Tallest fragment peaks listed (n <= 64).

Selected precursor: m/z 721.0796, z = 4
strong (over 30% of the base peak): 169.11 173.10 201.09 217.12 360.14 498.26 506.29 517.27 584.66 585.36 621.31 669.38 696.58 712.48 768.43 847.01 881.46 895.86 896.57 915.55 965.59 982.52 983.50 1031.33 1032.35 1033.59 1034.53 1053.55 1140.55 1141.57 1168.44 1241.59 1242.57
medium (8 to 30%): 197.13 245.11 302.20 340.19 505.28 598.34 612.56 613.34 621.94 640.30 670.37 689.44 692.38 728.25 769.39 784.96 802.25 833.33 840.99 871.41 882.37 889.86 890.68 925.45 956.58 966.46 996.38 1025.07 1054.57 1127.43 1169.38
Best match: VPFDAATLHTSTAMAAQHGMDDDGTGQK(+8.01)
Confidence: confident, 99%
Mods: a heavy SILAC label on K28
Molecular formula: C113[13C]6H185N33[15N]2O44S2
Mass error: -0.2 ppm
Matched intensity: 37%
From protein: Gelsolin (GSN, P06396)
Measured neutral mass: 2880.289 Da
Ions assigned:
m/z 169.11: a2
m/z 197.13: b2
m/z 340.19: y3
m/z 498.26: y5
m/z 621.31: b12++
m/z 728.25: y7
m/z 847.01: y25+++
m/z 871.41: y17++
m/z 895.86: y26+++
m/z 956.58: y19-H2O++
m/z 965.59: y19++
m/z 1025.07: y20-H2O++
m/z 1031.33: y10
m/z 1032.35: y10 13C
m/z 1053.55: b10
m/z 1054.57: b10 13C
m/z 1140.55: b11
m/z 1141.57: b11 13C
m/z 1168.44: y11
m/z 1169.38: y11 13C
m/z 1241.59: b12
m/z 1242.57: b12 13C

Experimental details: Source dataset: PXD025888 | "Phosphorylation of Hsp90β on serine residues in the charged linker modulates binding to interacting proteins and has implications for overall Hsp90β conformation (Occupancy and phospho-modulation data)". Species: Homo sapiens. Run on Orbitrap Fusion. Fragment m/z values are accurate only to about 0.5.